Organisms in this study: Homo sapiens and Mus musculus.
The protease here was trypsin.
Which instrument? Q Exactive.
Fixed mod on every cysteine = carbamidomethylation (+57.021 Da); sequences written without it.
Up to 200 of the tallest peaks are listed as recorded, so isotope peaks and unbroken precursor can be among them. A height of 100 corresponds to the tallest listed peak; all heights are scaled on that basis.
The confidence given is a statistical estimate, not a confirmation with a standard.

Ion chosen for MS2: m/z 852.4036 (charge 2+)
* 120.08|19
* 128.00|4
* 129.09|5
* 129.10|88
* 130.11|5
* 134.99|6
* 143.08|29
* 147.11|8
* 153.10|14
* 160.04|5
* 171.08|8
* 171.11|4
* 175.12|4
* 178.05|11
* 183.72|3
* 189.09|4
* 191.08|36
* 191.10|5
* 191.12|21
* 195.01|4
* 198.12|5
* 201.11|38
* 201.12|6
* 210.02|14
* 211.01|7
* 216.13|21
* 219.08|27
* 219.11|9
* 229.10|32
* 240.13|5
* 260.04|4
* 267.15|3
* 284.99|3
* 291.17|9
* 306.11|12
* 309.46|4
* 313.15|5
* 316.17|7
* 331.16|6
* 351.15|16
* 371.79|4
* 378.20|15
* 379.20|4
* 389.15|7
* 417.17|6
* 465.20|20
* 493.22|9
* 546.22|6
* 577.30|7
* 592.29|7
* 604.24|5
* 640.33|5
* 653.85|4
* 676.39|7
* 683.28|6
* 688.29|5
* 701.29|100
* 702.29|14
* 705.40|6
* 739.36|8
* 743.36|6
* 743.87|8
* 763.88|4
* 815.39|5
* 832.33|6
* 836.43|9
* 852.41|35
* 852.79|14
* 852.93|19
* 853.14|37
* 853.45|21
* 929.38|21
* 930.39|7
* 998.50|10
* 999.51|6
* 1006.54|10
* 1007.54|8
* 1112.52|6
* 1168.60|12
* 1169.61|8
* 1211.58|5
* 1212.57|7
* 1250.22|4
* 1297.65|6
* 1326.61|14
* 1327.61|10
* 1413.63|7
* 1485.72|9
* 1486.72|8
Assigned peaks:
291.17: y3 +KSG
378.20: y4 +S
493.22: y5 +D
592.29: y6 +V
739.36: y7 +F
998.50: y9 +MK
1168.60: y11 +GL
1297.65: y12 +E
1485.72: y14 +ST
743.36: y14^2+
219.08: b2 +SM
306.11: b3 +S
1112.52: b10
1211.58: b11 +V
1326.61: b12 +D
1413.63: b13 +S
389.15: b4-H2O
688.29: b7-H2O
191.08: a2
313.15: DSK-H2O internal
331.16: DSK internal
120.08: imm F
379.20: y4 isotope
743.87: y14^2+ isotope
999.51: y9 isotope
1169.61: y11 isotope
1327.61: b12 isotope
1486.72: y14 isotope
Proposed peptide: SMSTEGLMKFVDSKSG, 99%
PTMs: none; Share of listed intensity explained: 26%; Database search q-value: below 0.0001; From protein: Citrate synthase, mitochondrial (CS, O75390); Location: 451-466; Precursor neutral mass: 1702.793 Da; Order not fixed by the main ion series: S1-M2, G6-L7, M8-K9, K14-G16